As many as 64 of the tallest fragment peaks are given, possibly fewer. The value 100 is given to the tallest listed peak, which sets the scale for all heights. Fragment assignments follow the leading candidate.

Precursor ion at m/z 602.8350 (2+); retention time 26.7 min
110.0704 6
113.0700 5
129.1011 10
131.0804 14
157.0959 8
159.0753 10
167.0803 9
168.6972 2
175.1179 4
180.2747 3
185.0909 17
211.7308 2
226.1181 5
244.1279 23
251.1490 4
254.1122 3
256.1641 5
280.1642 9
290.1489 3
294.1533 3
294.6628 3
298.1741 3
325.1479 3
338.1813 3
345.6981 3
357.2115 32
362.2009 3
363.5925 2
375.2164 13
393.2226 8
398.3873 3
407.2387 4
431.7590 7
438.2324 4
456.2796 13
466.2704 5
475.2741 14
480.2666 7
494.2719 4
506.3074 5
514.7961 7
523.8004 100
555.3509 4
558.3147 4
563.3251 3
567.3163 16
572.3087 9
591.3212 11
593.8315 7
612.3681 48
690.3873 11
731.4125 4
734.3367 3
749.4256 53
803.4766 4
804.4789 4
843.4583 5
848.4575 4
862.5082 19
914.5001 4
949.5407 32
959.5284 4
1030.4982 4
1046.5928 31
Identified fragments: 110.0704 -> imm H, 129.1011 -> y1-18, 131.0804 -> a2, 157.0959 -> int(GV), 159.0753 -> b2, 167.0803 -> int(SP-18), 185.0909 -> int(SP), 226.1181 -> y2-18, 244.1279 -> y2, 251.1490 -> int(LH), 256.1641 -> int(GVV), 294.1533 -> int(HGV), 298.1741 -> y6-17^2, 325.1479 -> b4-18, 338.1813 -> int(SLH), 357.2115 -> y3, 375.2164 -> y7^2, 393.2226 -> int(HGVV), 407.2387 -> int(LHGV), 431.7590 -> y8^2, 438.2324 -> b5-18, 456.2796 -> y4, 466.2704 -> y9-18^2, 475.2741 -> y9^2, 514.7961 -> y10-18^2, 523.8004 -> y10^2, 555.3509 -> y5, 558.3147 -> y11-18^2, 567.3163 -> y11^2, 591.3212 -> int(PSLHGV), 593.8315 -> p-18^2, 612.3681 -> y6, 731.4125 -> y7-18, 749.4256 -> y7, 848.4575 -> b9, 862.5082 -> y8, 949.5407 -> y9, 1046.5928 -> y10
Peptide call: ASPSLHGVVLD[-18.0106]K, fairly high
Share of listed intensity explained: 83%; Bond coverage: 10 of 11; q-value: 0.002; Source protein: DNA-directed RNA polymerase subunit beta (rpoB, A5FIJ3); Organism: Flavobacterium johnsoniae; Observed mass: 1203.655 Da

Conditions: Species of origin: Flavobacterium johnsoniae UW101. The sample: strain: UW101; material: soluble fraction; extract: SDS-PAGE gel bands, trypsin digest. Proteins were digested with trypsin. Instrument = Orbitrap Fusion Lumos.